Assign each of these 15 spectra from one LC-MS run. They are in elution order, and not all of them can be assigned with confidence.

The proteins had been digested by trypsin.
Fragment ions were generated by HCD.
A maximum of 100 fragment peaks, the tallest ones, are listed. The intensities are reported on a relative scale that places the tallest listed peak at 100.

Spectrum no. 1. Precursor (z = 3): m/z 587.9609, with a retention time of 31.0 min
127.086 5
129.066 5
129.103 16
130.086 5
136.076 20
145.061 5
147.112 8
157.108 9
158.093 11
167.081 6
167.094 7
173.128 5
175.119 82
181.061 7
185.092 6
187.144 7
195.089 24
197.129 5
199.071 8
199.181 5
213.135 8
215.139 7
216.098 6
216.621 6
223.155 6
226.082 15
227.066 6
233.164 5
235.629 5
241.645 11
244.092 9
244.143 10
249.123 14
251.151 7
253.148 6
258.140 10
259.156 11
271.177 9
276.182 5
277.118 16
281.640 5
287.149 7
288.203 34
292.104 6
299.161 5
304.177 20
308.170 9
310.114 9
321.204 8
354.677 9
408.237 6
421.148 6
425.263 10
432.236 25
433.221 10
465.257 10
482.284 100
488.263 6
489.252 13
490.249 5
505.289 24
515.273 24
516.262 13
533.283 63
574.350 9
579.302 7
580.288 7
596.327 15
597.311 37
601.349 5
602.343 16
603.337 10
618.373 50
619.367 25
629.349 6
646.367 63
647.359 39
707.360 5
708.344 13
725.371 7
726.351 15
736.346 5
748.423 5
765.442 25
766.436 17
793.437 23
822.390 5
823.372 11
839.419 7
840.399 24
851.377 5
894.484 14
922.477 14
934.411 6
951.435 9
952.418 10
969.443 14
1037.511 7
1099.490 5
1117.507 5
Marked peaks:
y1 +R: 175.119
y2 +I: 288.203
y3 +H: 425.263
y3(2+): 213.135
y4 +G: 482.284
y4(2+): 241.645
y5 +N[Deamidated]: 597.311
y5(2+): 299.161
y6 +E: 726.351
y7 +N: 840.399
y8 +E: 969.443
b2 +RF: 304.177
b3 +Q: 432.236
b3(2+): 216.621
b4 +T: 533.283
b5 +L: 646.367
b6 +F: 793.437
b7 +E: 922.477
y1-H2O: 157.108
y1-NH3: 158.093
y2-NH3: 271.177
y3-NH3: 408.237
y4-NH3: 465.257
y5-NH3: 580.288
y6-H2O: 708.344
y6-H2O(2+): 354.677
y7-H2O: 822.390
y7-NH3: 823.372
y8-H2O: 951.435
y8-NH3: 952.418
y9-NH3: 1099.490
b2-NH3: 287.149
b4-H2O: 515.273
b4-NH3: 516.262
b4-H2O(2+): 258.140
a2: 276.182
a4: 505.289
a5: 618.373
a6: 765.442
a7: 894.484
internal GH-CO: 167.094
internal TL-CO: 187.144
internal GH: 195.089
internal TL-H2O: 197.129
internal TL: 215.139
internal EN-CO: 216.098
internal HI-CO: 223.155
internal EN-H2O: 226.082
internal EN: 244.092
internal FE-CO: 249.123
internal HI: 251.151
internal FE: 277.118
internal GHI: 308.170
internal N[Deamidated]GH: 310.114
Ranked matches:
#1 RFQTLFENEN[Deamidated]GHIR: fairly high
#2 RFQTLFEN[Deamidated]ENGHIR: very low
The site of the modification is ambiguous.
Formula: C77H116N24O24
Precursor neutral mass: 1760.861 Da

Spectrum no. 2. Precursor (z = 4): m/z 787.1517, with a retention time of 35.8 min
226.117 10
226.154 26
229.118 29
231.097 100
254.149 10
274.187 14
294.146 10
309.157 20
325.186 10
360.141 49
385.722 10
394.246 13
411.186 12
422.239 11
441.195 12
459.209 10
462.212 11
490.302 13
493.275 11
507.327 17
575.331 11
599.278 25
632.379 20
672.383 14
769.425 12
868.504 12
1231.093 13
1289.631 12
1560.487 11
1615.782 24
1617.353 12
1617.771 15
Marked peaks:
y5: 599.278
y15: 1615.782
b2 +TE: 231.097
b3 +E: 360.141
b4 +V: 459.209
b4-H2O: 441.195
internal PPPVV: 490.302
internal PVVAAH: 575.331
Ranked matches:
#1 TEEVTTPPPVVAAHVPTETTATTTIHEGEK isolated at M+2: low
Precursor neutral mass: 3144.578 Da (M+2 peak)

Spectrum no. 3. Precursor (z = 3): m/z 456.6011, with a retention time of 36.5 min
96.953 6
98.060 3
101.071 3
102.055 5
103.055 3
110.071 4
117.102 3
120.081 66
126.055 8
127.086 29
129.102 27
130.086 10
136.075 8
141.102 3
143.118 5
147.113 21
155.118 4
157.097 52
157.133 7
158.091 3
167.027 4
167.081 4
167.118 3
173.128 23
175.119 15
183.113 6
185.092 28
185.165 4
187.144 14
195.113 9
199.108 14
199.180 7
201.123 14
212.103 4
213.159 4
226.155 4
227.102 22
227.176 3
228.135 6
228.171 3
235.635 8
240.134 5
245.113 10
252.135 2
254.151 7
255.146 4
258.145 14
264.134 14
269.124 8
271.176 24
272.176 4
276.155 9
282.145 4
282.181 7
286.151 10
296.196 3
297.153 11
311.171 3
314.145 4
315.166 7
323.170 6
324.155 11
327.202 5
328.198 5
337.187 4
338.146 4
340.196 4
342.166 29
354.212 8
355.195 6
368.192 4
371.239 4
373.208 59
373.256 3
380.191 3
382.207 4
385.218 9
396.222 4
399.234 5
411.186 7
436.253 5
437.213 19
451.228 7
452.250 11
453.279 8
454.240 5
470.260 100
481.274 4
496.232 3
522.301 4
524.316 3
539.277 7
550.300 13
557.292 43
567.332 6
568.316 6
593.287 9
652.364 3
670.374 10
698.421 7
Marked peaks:
y1 +K: 147.113
y2 +E: 276.155
y3 +P: 373.208
y4 +P: 470.260
y4(2+): 235.635
y5 +S: 557.292
y6 +I: 670.374
b2 +VK[Carbamyl]: 271.176
b3 +G: 328.198
b4 +G: 385.218
b7 +LSI: 698.421
y1-H2O: 129.102
y1-NH3: 130.086
y2-H2O: 258.145
y3-H2O: 355.195
y4-H2O: 452.250
y5-H2O: 539.277
y6-H2O: 652.364
b2-NH3: 254.151
b2-H2O(2+): 127.086
b3-NH3: 311.171
b4-NH3: 368.192
b5-NH3: 481.274
internal GGL: 228.135
internal SPP-H2O: 264.134
internal SPP: 282.145
internal K[Carbamyl]GG: 286.151
internal GGLS: 315.166
internal PPE: 324.155
internal K[Carbamyl]GGL: 399.234
internal SPPE: 411.186
Imm-E: 102.055
Ranked matches:
#1 VK[Carbamyl]GGLSIISPPEK: medium
#2 [Carbamyl]-VKGGLSIISPPEK: very low
The site of the modification is ambiguous.
Precursor neutral mass: 1366.781 Da

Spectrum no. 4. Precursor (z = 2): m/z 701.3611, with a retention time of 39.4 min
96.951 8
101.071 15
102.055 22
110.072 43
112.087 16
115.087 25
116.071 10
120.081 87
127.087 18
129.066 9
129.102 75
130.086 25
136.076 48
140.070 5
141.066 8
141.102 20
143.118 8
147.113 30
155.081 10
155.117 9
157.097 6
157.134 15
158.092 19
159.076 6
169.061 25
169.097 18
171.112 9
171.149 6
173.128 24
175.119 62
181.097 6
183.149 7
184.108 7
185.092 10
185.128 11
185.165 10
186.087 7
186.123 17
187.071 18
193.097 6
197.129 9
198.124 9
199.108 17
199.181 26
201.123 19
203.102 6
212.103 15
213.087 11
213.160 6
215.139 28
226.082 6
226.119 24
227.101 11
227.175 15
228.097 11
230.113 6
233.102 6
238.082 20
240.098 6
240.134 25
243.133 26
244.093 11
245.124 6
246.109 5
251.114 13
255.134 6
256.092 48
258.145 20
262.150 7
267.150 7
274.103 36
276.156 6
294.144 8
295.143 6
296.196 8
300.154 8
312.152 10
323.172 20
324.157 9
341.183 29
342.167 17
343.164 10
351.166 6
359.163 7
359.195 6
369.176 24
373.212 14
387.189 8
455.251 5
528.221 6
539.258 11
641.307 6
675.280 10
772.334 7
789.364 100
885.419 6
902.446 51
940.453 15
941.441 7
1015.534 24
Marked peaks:
y1 +R: 175.119
y2 +S: 262.150
y4 +YN: 539.258
y6 +PH[Oxidation]: 789.364
y7 +L: 902.446
y8 +L: 1015.534
b2 +EG: 187.071
b3 +S: 274.103
b4 +L: 387.189
y1-NH3: 158.092
y2-NH3: 245.124
y3-NH3: 359.163
y5-NH3: 675.280
y6-NH3: 772.334
y7-NH3: 885.419
b2-H2O: 169.061
b3-H2O: 256.092
b4-H2O: 369.176
a1: 102.055
a2: 159.076
a3: 246.109
a4: 359.195
internal GSL-H2O: 240.134
internal GSL: 258.145
internal PH[Oxidation]YN: 528.221
Imm-H: 110.072
Imm-R-NH3: 112.087
Imm-Y: 136.076
Ranked matches:
#1 EGSLLLPH[Oxidation]YNSR: very low
#2 EGSILLPH[Oxidation]YNSR: very low
#3 EGSLLLP[Oxidation]HYNSR: very low
Precursor neutral mass: 1400.708 Da

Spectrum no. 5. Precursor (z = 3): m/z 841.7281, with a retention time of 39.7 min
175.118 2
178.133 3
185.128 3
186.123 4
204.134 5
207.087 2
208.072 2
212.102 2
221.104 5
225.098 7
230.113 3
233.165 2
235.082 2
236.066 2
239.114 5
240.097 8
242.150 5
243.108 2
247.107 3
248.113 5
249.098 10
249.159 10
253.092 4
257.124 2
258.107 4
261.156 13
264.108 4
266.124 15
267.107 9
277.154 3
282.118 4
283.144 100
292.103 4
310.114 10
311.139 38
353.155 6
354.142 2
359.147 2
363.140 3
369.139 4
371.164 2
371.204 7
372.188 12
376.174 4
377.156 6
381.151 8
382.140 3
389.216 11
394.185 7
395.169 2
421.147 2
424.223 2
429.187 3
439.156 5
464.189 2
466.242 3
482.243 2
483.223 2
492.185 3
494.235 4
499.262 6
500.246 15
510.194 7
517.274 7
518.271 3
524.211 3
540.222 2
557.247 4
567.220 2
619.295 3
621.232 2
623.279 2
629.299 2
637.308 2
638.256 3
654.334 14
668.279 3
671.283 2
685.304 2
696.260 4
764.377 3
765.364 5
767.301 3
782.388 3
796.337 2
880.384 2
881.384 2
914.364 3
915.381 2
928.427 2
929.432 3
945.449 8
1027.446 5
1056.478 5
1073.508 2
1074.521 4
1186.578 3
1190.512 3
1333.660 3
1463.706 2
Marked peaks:
y2 +GK: 204.134
y3 +G: 261.156
y4 +Q: 389.216
y5 +Q: 517.274
y6 +H: 654.334
y7 +Q: 782.388
y8 +Y: 945.449
y9 +Q: 1073.508
y11 +FL: 1333.660
y15(2+): 929.432
b2 +FY: 311.139
b3 +L: 424.223
b10: 1190.512
y2-H2O: 186.123
y4-H2O: 371.204
y4-NH3: 372.188
y5-NH3: 500.246
y6-NH3: 637.308
y7-NH3: 765.364
y8-NH3: 928.427
y9-NH3: 1056.478
a2: 283.144
internal LA: 185.128
internal HE-CO: 239.114
internal LQ: 242.150
internal AGN: 243.108
internal HE-H2O: 249.098
internal YL-CO: 249.159
internal QQ: 257.124
internal QH: 266.124
internal HE: 267.107
internal YL: 277.154
internal NHE-H2O: 363.140
internal QQGG: 371.164
internal NHE: 381.151
internal QHQ: 394.185
internal YQH: 429.187
internal NHEQ[Deamidated]: 510.194
internal QYQH: 557.247
Ranked matches:
#1 FYLAGNHEQ[Deamidated]EFLQYQHQQGGK: medium
#2 FYLAGN[Deamidated]HEQEFLQYQHQQGGK: very low
The site of the modification is ambiguous.
Precursor neutral mass: 2522.162 Da

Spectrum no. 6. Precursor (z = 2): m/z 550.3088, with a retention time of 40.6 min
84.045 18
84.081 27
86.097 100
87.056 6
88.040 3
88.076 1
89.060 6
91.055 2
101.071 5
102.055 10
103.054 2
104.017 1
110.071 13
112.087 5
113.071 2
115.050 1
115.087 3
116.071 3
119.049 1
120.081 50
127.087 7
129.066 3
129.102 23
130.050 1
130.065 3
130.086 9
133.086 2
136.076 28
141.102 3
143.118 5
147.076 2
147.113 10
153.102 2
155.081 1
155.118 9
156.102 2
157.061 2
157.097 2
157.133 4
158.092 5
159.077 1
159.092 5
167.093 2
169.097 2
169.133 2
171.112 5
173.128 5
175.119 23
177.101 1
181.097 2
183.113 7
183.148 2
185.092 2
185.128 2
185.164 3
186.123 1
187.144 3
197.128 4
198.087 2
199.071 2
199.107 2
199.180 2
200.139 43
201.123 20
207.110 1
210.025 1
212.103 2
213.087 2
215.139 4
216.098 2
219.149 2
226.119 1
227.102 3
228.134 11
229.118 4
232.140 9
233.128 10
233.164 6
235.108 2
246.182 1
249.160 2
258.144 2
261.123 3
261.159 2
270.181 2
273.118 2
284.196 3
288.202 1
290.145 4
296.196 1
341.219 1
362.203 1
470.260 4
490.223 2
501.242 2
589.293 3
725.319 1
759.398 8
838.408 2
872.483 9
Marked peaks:
y1 +R: 175.119
y2 +D: 290.145
y4 +AE: 490.223
y5 +V: 589.293
y7 +GL: 759.398
y8 +I: 872.483
b1 +[Carbamidomethyl]-G: 115.050
b2 +I: 228.134
b3 +I: 341.219
y1-NH3: 158.092
y2-NH3: 273.118
a1: 87.056
a2: 200.139
internal GLV: 270.181
internal IIG: 284.196
Imm-E-H2O: 84.045
Imm-L/I: 86.097
Imm-D: 88.040
Imm-E: 102.055
Imm-R-NH3: 112.087
Ranked matches:
#1 [Carbamidomethyl]-GIIGLVAEDR: medium
Precursor neutral mass: 1098.603 Da

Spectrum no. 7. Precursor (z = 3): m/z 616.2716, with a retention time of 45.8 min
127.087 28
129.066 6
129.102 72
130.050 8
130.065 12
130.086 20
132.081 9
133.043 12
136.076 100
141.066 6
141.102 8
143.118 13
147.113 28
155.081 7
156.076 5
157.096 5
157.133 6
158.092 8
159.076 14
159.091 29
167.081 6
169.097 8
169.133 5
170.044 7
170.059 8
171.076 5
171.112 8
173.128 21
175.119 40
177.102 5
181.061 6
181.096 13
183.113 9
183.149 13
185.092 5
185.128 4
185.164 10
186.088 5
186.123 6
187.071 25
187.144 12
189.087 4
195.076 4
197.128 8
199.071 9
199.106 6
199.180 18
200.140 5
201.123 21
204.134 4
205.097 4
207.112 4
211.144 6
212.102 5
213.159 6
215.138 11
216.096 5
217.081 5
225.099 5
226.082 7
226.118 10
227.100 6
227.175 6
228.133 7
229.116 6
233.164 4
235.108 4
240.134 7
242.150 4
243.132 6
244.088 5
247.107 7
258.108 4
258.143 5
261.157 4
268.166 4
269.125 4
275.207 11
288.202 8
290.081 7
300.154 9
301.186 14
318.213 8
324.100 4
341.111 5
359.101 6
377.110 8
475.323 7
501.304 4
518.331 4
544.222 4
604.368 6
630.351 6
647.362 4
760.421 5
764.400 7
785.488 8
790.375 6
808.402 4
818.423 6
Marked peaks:
y1 +K: 147.113
y2 +K: 275.207
y4 +SL: 475.323
y5 +E: 604.368
y6 +C[Carbamidomethyl]: 764.400
y1-H2O: 129.102
y1-NH3: 130.086
internal C[Carbamidomethyl]ES-H2O: 359.101
internal C[Carbamidomethyl]ES: 377.110
Imm-C(cam): 133.043
Imm-Y: 136.076
Imm-W: 159.091
Ranked matches:
#1 [Carbamyl]-WGNEGFGEYC[Carbamidomethyl]ESLKK: very low
#2 WGNEGFGEYC[Carbamidomethyl]ESLK[Carbamyl]K: very low
The site of the modification is ambiguous.
Precursor neutral mass: 1845.793 Da

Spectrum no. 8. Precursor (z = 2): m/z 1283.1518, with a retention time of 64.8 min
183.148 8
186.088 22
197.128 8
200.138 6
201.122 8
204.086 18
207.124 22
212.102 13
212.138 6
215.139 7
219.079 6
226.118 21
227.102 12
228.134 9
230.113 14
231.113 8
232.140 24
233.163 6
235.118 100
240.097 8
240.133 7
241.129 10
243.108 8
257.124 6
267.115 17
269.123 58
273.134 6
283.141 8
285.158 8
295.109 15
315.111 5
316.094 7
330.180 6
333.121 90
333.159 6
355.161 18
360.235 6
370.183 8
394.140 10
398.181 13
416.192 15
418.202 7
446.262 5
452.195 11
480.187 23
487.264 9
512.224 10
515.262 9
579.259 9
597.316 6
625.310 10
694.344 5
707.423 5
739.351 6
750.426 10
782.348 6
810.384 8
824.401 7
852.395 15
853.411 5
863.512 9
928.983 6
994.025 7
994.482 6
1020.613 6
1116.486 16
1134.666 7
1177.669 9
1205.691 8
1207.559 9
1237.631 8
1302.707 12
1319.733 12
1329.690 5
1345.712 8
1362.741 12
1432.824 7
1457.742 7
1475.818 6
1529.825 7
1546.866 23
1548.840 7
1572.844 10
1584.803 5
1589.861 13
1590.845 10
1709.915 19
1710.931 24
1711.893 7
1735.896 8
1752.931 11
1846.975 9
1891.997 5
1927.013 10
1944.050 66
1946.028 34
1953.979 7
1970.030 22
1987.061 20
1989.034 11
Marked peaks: no assignments
Ranked matches: no reliable match
Precursor neutral mass: 2564.289 Da

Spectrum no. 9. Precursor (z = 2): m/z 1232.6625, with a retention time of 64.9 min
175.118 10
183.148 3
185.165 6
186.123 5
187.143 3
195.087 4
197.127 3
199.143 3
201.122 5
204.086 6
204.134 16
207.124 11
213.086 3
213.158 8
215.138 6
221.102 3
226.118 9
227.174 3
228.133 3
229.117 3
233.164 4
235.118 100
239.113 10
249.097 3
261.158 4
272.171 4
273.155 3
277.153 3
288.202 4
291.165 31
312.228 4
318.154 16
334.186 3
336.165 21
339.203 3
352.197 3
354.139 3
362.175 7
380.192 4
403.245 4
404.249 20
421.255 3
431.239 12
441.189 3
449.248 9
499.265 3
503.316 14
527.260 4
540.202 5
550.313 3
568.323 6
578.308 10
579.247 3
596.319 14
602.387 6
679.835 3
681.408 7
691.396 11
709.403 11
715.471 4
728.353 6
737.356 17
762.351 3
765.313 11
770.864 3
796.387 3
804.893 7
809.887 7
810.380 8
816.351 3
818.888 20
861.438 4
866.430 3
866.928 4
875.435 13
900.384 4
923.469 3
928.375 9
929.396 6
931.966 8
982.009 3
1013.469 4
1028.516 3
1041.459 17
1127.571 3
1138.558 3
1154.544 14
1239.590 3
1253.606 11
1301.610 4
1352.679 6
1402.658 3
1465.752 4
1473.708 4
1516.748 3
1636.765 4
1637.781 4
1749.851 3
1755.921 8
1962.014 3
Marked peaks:
y2 +GK: 204.134
y3 +S: 291.165
y4 +L: 404.249
y5 +V: 503.316
y6 +V: 602.387
y7 +L: 715.471
y16: 1755.921
b2 +PH: 235.118
b3 +T: 336.165
b4 +I: 449.248
b5 +F: 596.319
b6 +L: 709.403
b13: 1473.708
b13(2+): 737.356
b14 +Y: 1636.765
b14(2+): 818.888
b15 +I: 1749.851
b15(2+): 875.435
b16(2+) +L: 931.966
b17 +V: 1962.014
y2-H2O: 186.123
y3-H2O: 273.155
b3-H2O: 318.154
b4-H2O: 431.239
b5-H2O: 578.308
b6-H2O: 691.396
b13-H2O(2+): 728.353
b14-H2O(2+): 809.887
b14-NH3(2+): 810.380
b15-H2O(2+): 866.430
b16-NH3(2+): 923.469
a2: 207.124
a4: 421.255
a5: 568.323
a6: 681.408
internal LV-CO: 185.165
internal TI-CO: 187.143
internal TI-H2O: 197.127
internal VV: 199.143
internal LS: 201.122
internal LV: 213.158
internal TI: 215.138
internal HT-H2O: 221.102
internal PQ: 226.118
internal IL: 227.174
internal IF-CO: 233.164
internal HT: 239.113
internal IF: 261.158
internal YI: 277.153
internal LVV: 312.228
internal HTI-H2O: 334.186
internal LPQ: 339.203
internal HTI: 352.197
internal HTD: 354.139
internal HTIF: 499.265
internal PQHTD: 579.247
b15-H2O(2+) isotope: 866.928
b14 isotope: 1637.781
Ranked matches:
#1 PHTIFLPQHTDADYILVVLSGK: high
Formula: C115H178N28O32
Precursor neutral mass: 2463.310 Da

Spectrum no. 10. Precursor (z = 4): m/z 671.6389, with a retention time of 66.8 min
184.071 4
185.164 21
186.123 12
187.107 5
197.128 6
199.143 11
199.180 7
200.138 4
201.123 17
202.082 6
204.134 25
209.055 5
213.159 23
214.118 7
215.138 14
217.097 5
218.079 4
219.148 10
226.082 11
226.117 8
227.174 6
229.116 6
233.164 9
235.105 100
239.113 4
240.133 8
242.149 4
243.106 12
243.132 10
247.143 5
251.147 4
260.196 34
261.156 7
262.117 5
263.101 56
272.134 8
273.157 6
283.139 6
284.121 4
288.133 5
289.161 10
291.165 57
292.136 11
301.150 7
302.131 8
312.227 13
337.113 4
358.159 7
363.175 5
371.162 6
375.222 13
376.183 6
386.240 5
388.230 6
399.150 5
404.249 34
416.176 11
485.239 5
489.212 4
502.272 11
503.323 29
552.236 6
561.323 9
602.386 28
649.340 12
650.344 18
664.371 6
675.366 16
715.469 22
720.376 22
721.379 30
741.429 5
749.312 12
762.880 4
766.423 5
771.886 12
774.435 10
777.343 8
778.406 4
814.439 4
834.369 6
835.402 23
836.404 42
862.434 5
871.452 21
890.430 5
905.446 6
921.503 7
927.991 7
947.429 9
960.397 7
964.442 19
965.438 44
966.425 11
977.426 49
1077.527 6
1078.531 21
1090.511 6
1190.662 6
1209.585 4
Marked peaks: no assignments
Ranked matches: none found
Precursor neutral mass: 2682.526 Da

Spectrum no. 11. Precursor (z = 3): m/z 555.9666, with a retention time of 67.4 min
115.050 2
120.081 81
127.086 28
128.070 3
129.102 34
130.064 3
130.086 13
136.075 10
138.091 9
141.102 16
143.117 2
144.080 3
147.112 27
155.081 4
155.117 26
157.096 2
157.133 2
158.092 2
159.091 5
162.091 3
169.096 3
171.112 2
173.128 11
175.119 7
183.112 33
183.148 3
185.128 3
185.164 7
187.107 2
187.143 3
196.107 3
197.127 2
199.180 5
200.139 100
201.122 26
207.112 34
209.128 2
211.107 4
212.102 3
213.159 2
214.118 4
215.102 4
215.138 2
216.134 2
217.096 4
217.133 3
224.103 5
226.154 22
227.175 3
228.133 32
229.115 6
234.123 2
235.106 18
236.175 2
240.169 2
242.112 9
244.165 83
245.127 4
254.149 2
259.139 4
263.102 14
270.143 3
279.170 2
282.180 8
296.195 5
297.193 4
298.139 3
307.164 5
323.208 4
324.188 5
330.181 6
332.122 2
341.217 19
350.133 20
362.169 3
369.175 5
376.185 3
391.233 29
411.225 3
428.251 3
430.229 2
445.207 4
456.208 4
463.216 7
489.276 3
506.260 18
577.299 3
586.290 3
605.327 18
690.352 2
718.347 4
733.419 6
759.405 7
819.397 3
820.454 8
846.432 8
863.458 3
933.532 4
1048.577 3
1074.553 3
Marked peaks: no assignments
Ranked matches: unknown
Precursor neutral mass: 1664.878 Da

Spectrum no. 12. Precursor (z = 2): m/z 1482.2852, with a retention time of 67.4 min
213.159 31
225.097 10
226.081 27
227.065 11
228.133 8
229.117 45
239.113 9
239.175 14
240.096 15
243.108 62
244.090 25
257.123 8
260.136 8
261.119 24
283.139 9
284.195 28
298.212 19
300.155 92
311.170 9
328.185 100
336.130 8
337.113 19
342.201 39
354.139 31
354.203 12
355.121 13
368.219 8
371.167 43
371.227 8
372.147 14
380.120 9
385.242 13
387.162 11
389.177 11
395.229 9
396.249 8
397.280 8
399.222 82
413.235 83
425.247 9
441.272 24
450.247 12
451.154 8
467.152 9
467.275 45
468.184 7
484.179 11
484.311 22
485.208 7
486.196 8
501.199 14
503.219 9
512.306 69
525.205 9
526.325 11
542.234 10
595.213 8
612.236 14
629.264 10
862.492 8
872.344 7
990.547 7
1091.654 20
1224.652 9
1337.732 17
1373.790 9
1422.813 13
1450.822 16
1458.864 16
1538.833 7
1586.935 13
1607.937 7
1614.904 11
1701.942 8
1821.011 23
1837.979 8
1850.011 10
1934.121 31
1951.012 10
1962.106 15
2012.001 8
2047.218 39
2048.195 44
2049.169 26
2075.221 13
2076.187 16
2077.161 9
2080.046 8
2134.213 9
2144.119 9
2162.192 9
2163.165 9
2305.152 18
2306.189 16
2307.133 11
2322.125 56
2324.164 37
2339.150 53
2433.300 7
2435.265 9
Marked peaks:
y2 +QN: 261.119
y3 +Q: 389.177
y4 +N: 503.219
y21: 2339.150
b2 +VL: 213.159
b3 +D: 328.185
b4 +L: 441.272
b5 +A: 512.306
b10: 1091.654
b13 +PGQ: 1373.790
b15 +LQ: 1614.904
b16 +S: 1701.942
b18 +FL: 1962.106
b19 +L: 2075.221
b20 +S: 2162.192
y2-H2O: 243.108
y2-NH3: 244.090
y3-H2O: 371.167
y3-NH3: 372.147
y4-H2O: 485.208
y4-NH3: 486.196
y8-NH3: 872.344
y18-NH3: 2012.001
y21-NH3: 2322.125
y22-NH3: 2435.265
a5: 484.311
a15: 1586.935
a18: 1934.121
internal PGQ: 283.139
internal LAI: 298.212
internal DLA: 300.155
internal PVN: 311.170
internal LDL: 342.201
internal LLSG: 371.227
internal SGNQ: 387.162
internal LDLA: 413.235
Ranked matches:
#1 VLDLAIPVNRPGQLQSFLLSGNQNQQN: high
Formula: C129H211N39O41
Precursor neutral mass: 2962.556 Da

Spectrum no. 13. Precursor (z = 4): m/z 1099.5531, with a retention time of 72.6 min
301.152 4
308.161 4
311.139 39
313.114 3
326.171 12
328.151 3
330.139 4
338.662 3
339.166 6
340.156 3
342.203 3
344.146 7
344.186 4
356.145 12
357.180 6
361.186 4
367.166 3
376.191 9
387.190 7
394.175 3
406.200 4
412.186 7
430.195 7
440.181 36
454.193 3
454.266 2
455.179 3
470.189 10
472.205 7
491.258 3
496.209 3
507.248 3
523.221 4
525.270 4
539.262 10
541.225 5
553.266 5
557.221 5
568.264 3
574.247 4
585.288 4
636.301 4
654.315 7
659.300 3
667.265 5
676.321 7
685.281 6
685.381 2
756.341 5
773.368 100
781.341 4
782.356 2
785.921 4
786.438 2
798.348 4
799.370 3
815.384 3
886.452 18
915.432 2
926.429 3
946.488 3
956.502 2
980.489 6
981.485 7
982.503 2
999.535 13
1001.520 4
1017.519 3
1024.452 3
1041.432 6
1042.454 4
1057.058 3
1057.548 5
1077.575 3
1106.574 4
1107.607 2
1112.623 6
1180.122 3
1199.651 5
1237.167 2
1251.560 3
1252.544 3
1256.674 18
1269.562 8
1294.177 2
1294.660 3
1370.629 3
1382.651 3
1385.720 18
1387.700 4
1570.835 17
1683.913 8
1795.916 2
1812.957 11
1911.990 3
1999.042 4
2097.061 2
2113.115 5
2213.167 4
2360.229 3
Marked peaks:
y3 +NSR: 376.191
y4 +Y: 539.262
y5 +H: 676.321
y5(2+): 338.662
y6 +P: 773.368
y6(2+): 387.190
y7 +L: 886.452
y8 +L: 999.535
y9 +L: 1112.623
y10 +S: 1199.651
y11 +G: 1256.674
y12 +E: 1385.720
y18(2+): 1057.548
y19 +V: 2213.167
y20 +F: 2360.229
y21(2+) +I: 1237.167
y22(2+) +D: 1294.660
b2 +FY: 311.139
b3 +E: 440.181
b4 +I: 553.266
b5 +T: 654.315
y6-NH3: 756.341
y8-NH3: 982.503
y15-H2O: 1795.916
y18-NH3: 2097.061
b5-H2O: 636.301
a3: 412.186
a4: 525.270
internal VNS: 301.152
internal TPE: 328.151
internal NSQ: 330.139
internal LDI: 342.203
internal DLD: 344.146
internal PEE: 356.145
internal LQD: 357.180
internal FVN: 361.186
internal YEI: 406.200
internal NSVE: 430.195
internal PEEN: 470.189
internal QDLD: 472.205
internal YEIT: 507.248
internal PEENS: 557.221
internal PEENSQ: 685.281
Ranked matches:
#1 FYEITPEENSQLQDLDIFVNSVEIK[Carboxymethyl]EGSLLLPHYNSR: very low
Precursor neutral mass: 4394.183 Da

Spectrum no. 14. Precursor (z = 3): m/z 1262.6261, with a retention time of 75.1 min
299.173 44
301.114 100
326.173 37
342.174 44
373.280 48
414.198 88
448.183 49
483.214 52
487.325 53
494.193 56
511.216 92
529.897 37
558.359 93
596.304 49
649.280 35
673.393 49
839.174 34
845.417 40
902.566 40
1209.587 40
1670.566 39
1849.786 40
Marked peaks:
y3 +LLK: 373.280
y4 +N: 487.325
y5 +A: 558.359
y6 +D: 673.393
b4: 414.198
b8: 845.417
b5-NH3: 511.216
internal ANL: 299.173
internal GEN: 301.114
internal PID: 326.173
Ranked matches:
#1 LGENNLFGSSPIDQAHVDQWIDFSSLEIDANLLK: low
Precursor neutral mass: 3784.856 Da

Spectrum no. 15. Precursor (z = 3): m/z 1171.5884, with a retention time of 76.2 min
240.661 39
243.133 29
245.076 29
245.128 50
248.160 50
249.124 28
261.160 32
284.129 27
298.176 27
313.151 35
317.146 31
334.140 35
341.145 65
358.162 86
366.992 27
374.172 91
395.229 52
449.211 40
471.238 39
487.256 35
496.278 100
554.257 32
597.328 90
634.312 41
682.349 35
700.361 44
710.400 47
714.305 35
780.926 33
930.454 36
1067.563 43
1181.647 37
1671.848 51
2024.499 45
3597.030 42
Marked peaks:
y2 +TK: 248.160
y3 +F: 395.229
y4 +T: 496.278
y5 +T: 597.328
y6 +L: 710.400
y9 +DEL: 1067.563
b4: 317.146
b8: 700.361
b18(2+): 930.454
b7-H2O: 554.257
b8-H2O: 682.349
b13-NH3(2+): 634.312
internal GTGP: 313.151
internal FAD: 334.140
internal PNE: 341.145
internal LDE: 358.162
internal EPF: 374.172
internal PFEL: 487.256
Ranked matches:
#1 TGTGPASKPNEPFELFADVDASVLDELLTTFTK isolated at M+2: fairly high
Formula: C158H244N36O54
Precursor neutral mass: 3511.743 Da (M+2 peak)